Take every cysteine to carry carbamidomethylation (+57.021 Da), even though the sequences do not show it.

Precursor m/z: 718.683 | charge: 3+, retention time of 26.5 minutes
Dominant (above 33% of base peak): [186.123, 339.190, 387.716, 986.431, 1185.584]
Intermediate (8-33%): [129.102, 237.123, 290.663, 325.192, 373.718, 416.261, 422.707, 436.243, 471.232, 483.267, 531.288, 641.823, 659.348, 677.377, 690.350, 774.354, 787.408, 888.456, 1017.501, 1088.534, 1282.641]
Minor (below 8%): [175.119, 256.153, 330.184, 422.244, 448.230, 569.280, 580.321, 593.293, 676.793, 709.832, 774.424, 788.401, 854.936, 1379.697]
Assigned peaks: 175.119 y1 +R | 416.261 y4 +GAL | 531.288 y5 +D | 659.348 y6 +Q | 787.408 y7 +Q | 888.456 y8 +T | 1017.501 y9 +E | 1088.534 y10 +A | 1185.584 y11 +P | 593.293 y11++ | 1282.641 y12 +P | 641.823 y12++ | 1379.697 y13 +P | 690.350 y13++ | 569.280 b10++ | 483.267 b4-H3PO4 | 580.321 b5-H3PO4 | 290.663 b5-H3PO4++ | 677.377 b6-H3PO4 | 339.190 b6-H3PO4++ | 774.424 b7-H3PO4 | 387.716 b7-H3PO4++ | 436.243 b8-H3PO4++
Matches:
1. RKES[Phospho]PPPPPAETQQDGALR - highly likely, 95%
Chemical formula: C88H145N28O33P | Share of listed intensity explained: 61% | Bonds covered: 11 of 18 | Precursor neutral mass: 2153.027 Da | Order not shown by the fragments: R1-P6, G16-L18

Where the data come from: Proteins were digested with trypsin. Data acquired on Orbitrap Fusion.